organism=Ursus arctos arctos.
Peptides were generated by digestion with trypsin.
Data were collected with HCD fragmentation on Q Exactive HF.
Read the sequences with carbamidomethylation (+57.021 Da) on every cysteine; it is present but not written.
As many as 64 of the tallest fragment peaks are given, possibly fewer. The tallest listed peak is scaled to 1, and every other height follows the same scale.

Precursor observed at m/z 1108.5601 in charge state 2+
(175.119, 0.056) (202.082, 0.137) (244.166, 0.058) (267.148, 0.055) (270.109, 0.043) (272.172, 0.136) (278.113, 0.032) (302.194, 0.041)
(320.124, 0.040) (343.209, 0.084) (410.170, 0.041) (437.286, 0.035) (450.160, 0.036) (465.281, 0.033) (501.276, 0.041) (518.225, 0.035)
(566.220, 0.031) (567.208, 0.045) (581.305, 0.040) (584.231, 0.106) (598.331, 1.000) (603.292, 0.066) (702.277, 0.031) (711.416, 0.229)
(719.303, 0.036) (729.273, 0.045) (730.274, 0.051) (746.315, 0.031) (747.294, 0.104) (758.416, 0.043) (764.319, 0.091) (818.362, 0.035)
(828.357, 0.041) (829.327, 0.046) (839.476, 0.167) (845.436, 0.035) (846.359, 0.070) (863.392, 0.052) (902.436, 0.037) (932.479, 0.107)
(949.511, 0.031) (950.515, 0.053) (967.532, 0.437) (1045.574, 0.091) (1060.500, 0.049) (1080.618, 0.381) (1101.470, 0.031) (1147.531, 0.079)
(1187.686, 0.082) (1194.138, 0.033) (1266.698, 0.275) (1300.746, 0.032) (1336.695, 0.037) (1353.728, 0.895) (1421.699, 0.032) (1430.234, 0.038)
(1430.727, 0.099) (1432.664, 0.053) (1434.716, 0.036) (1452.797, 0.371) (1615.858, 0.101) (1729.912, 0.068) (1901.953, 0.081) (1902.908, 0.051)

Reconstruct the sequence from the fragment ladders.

Precursor at m/z 1108.5601 and 2+, hence neutral mass 2215.106 Da.

From the C-terminus, the y series, with water plus one proton (19.018) as its origin:
y1 175.119: +156.101 = R
y2 272.172: +97.053 = P
y3 343.209: +71.037 = A
y5 501.276: +158.067 = a gap consistent with A + S, or G + T
y6 598.331: +97.055 = P
y7 711.416: +113.085 = L/I
y8 839.476: +128.060 = Q
y9 967.532: +128.056 = Q
y10 1080.618: +113.086 = L/I
y11 1266.698: +186.080 = W
y12 1353.728: +87.030 = S
y13 1452.797: +99.069 = V
y14 1615.858: +163.061 = Y
y15 1729.912: +114.054 = N
y17 1901.953: +172.041 = a gap consistent with D + G
The last y ion falls 314.16 short of MH+, which corresponds to a gap consistent with K + W

Series: b; read from: N-terminus; start: a proton (1.007):
b2 202.082: +201.075 = a gap consistent with N + S
b 764.319: +562.237 = a gap (residues unknown)
b 863.392: +99.073 = V

b 202.082 plus y 1901.953 differs from the neutral mass plus two protons by 113.09 = L/I

Reading, N- to C-terminus: <201.075>L<172.041>NYVSWLQQLP<158.067>APR (unresolved stretches are given as masses). Leu and Ile weigh the same, so both are written L.

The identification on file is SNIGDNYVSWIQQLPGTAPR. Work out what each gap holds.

SN weighs 201.075, for the gap of 201.075.
GD weighs 172.048, for the gap of 172.041.
GT weighs 158.069, for the gap of 158.067.
Whole peptide: calculated 2215.102 Da, measured 2215.106.

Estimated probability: 0.99
Marked peaks: 175.119 -> y1+, 202.082 -> b2+, 272.172 -> y2+, 278.113 -> int NY, 343.209 -> y3+, 450.160 -> int GDNY, 501.276 -> y5+, 581.305 -> y6-NH3+, 584.231 -> b6-NH3+, 598.331 -> y6+, 711.416 -> y7+, 746.315 -> b7-H2O+, 747.294 -> b7-NH3+, 764.319 -> b7+, 839.476 -> y8+, 846.359 -> b8-NH3+, 863.392 -> b8+, 967.532 -> y9+, 1080.618 -> y10+, 1266.698 -> y11+, 1336.695 -> y12-NH3+, 1353.728 -> y12+, 1452.797 -> y13+, 1615.858 -> y14+, 1729.912 -> y15+, 1901.953 -> y17+